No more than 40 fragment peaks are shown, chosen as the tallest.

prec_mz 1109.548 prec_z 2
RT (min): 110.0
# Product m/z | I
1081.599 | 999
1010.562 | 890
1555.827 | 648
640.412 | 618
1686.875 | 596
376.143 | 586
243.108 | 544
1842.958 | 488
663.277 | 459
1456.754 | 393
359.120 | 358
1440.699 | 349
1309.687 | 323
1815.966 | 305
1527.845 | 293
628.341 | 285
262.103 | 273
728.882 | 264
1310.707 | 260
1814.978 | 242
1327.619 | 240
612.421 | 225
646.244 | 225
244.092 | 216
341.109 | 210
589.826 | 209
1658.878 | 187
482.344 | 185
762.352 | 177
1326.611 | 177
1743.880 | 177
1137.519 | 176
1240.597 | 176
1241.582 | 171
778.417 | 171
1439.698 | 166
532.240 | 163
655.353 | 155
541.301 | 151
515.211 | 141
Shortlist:
#1 RVIISAPSADAPMFVMGVNQD | very strong
Modifications: none
Bond coverage: 12 of 20
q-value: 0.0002
Termini: one end was not made by the enzyme
Fragment ions: 243.108 (int. NQ); 244.092 (y2-H2O); 262.103 (y2); 359.120 (y3-NH3); 376.143 (y3); 482.344 (b4); 515.211 (y5-NH3); 532.240 (y5); 541.301 (b11++); 589.826 (b12++); 612.421 (a6); 640.412 (b6); 646.244 (y6-NH3); 655.353 (b13++); 663.277 (y6); 728.882 (b14++); 762.352 (y7); 778.417 (b15++); 1010.562 (b10); 1081.599 (b11); 1137.519 (y10); 1309.687 (b13); 1456.754 (b14); 1555.827 (b15); 1658.878 (a16); 1686.875 (b16); 1743.880 (b17); 1842.958 (b18)

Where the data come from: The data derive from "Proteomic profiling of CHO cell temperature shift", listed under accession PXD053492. In terms of species, the sample is from Cricetulus griseus. Experimental condition: strain: CHO-K1 (monoclonal antibody producing); material: cells; medium: SFM-II; treatment: 37 °C (no shift). Enzyme used for proteolysis: trypsin. Fragmentation was carried out by HCD, with Orbitrap Eclipse as the instrument.